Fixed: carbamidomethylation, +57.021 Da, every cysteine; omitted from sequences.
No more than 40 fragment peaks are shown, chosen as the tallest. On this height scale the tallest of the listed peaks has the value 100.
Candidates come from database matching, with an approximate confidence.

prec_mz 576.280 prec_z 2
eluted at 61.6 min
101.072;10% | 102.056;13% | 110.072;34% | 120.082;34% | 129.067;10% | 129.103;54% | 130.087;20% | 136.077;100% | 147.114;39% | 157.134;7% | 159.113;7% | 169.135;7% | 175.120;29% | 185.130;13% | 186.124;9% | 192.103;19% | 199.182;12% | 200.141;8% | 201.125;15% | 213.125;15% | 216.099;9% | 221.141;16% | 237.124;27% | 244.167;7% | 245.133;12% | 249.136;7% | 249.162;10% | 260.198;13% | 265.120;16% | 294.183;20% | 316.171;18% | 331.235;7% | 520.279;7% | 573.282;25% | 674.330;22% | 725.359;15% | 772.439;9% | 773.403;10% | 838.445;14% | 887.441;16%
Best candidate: YTNVTPWDR [99%]
Elemental formula: C52H74N14O16
Calculated mass: 1150.5407 Da
Bond coverage: 5 of 8
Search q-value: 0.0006
Protein: protein-tyrosine-phosphatase (PTP1, Q5A399)
Position in protein: 107-115
Protein's organism: Candida albicans
Residues the ladder does not order: Y1-T2, P6-D8
Marked peaks: 136.077 -> imm. Y, 175.120 -> y1, 237.124 -> a2, 573.282 -> y4, 674.330 -> y5, 265.120 -> b2, 887.441 -> y7, 773.403 -> y6

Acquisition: Organism: Candida albicans. Conditions of this sample: material: isolated mitochondria; extract: FASP trypsin digest. Enzyme used for proteolysis: trypsin. How were the spectra acquired? On LTQ Orbitrap Elite, using HCD.